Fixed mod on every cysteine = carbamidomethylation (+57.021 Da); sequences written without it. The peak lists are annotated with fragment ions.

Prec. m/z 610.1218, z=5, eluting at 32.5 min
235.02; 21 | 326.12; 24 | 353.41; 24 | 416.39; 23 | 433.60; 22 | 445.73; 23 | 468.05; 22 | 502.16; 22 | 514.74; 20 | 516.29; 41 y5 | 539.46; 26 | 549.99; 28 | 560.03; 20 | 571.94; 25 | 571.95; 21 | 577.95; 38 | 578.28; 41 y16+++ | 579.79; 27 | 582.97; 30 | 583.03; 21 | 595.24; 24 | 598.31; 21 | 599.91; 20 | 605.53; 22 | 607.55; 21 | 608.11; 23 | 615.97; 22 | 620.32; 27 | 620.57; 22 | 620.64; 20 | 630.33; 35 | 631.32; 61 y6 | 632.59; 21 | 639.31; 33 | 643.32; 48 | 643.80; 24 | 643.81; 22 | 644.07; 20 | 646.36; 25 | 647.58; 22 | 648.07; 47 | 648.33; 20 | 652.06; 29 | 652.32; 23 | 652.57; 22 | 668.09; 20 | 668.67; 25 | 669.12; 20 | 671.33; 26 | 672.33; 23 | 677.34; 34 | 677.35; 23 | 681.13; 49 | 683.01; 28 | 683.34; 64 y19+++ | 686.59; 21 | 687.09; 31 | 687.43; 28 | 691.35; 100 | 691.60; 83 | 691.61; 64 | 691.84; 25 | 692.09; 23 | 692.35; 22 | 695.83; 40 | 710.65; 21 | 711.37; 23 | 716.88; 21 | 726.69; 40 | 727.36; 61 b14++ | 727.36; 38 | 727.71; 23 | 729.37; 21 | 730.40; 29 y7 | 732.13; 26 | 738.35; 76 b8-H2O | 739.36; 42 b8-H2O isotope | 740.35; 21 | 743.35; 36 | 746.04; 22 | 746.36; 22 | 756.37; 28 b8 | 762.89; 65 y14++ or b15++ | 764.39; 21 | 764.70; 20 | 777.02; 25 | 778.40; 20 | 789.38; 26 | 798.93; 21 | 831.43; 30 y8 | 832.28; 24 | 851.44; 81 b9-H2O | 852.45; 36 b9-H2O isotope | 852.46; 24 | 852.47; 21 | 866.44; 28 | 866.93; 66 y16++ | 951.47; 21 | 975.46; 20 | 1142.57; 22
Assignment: EGVGVEKGLMTTIHAYTATQKTVDGPSKK
Reliability: very likely, 90%
Elemental formula: C132H220N36O44S
Error: -2.6 ppm
Share of listed intensity explained: 24%
Cleavages seen: 8 of 28

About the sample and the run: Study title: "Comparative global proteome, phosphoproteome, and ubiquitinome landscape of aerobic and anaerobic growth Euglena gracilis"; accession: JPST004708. Sample: Euglena gracilis. Experimental condition: strain: NIES-48; material: cells; treatment: aerobic; medium: nitrogen-free modified Cramer-Myers medium pH 3.5; extract: K-epsilon-GG ubiquitin remnant peptide enrichment; method: timsTOF HT, 60 min gradient, DDA. The sample was digested using trypsin. Fragments were measured at unit resolution, so match them within 0.5 m/z.